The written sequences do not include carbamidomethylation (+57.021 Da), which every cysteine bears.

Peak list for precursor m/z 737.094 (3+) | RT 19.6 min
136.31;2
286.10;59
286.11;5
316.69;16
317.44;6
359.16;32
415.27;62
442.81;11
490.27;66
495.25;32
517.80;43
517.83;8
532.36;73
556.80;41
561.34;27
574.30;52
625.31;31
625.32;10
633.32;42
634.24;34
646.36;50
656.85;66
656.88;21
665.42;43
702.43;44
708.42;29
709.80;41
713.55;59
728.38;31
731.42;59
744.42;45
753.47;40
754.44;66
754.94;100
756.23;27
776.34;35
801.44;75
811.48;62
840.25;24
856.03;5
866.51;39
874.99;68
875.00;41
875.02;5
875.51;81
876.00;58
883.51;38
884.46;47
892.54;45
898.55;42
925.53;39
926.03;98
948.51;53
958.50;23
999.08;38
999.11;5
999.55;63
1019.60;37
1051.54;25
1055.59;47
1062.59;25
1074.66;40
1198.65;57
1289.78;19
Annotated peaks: 801.44 [y8]; 948.51 [y9]; 1198.65 [y11]; 754.44 [y14 2+]; 875.00 [y16 2+]; 925.53 [y17 2+]; 999.08 [y18 2+]; 1055.59 [y19 2+]; 702.43 [b6]; 898.55 [b8]; 731.42 [parent-NH3 3+]; 754.94 [y14 2+ 13C]; 875.51 [y16 2+ 13C]
Top candidate: VLFTQLPVLHIFAINSTAPK
Chance of being right: 0.90
Modified residues: none; Theoretical neutral mass: 2208.2671 Da; Bond coverage: 9 of 19; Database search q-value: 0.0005; From protein: Dynein axonemal heavy chain 8 (Dnah8, Q91XQ0); Organism: Mus musculus; Residues the ladder does not order: Q5-L6, P7-V8, H10-I11, A13-K20

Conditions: Origin (species): Mus musculus. The sample: method: nanoLC-MS/MS, timsTOF Pro. Protease used: trypsin.